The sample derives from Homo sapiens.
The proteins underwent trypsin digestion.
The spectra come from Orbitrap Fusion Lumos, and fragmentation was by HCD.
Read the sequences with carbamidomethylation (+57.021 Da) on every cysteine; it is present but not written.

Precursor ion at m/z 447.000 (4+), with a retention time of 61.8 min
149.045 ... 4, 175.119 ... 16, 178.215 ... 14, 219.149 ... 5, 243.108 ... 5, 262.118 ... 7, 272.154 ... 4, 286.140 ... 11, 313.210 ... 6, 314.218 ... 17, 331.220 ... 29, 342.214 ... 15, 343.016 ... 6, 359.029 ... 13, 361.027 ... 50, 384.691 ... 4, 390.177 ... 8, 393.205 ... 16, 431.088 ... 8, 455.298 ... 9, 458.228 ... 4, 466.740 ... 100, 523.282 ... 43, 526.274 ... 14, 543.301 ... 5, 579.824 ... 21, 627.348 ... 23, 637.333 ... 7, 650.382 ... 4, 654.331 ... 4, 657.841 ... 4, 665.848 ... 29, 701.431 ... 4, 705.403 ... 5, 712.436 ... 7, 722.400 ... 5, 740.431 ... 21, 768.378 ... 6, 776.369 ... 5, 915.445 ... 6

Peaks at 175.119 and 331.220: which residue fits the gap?
For a gap of 156.101, the match is arginine (R), with residue mass 156.101.

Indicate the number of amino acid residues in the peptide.
Residues: 14.

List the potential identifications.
{"K(+114.04)VLGDLIFNQPDRR": "confident"}

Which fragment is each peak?
| m/z | ion |
|---|---|
| 175.119 | y1 |
| 331.220 | y2 |
| 543.301 | y4 |
| 272.154 | y4²⁺ |
| 393.205 | y6²⁺ |
| 466.740 | y7²⁺ |
| 523.282 | y8²⁺ |
| 579.824 | y9²⁺ |
| 637.333 | y10²⁺ |
| 665.848 | y11²⁺ |
| 342.214 | b2 |
| 455.298 | b3 |
| 627.348 | b5 |
| 740.431 | b6 |
| 313.210 | y2-H2O |
| 526.274 | y4-NH3 |
| 654.331 | y5-NH3 |
| 768.378 | y6-NH3 |
| 384.691 | y6-NH3²⁺ |
| 915.445 | y7-NH3 |
| 458.228 | y7-NH3²⁺ |
| 219.149 | b3-H2O²⁺ |
| 314.218 | a2 |
| 712.436 | a6 |
| 243.108 | internal-NQ |
| 262.118 | internal-FN |
| 286.140 | internal-LGD |
| 390.177 | internal-FNQ |

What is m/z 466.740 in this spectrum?
The peak at m/z 466.740 belongs to y7²⁺, i.e. the last 7 residues (FNQPDRR), charge 2+.

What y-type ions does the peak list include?
y1, y2, y4, y6, y7, y8, y9, y10 and y11.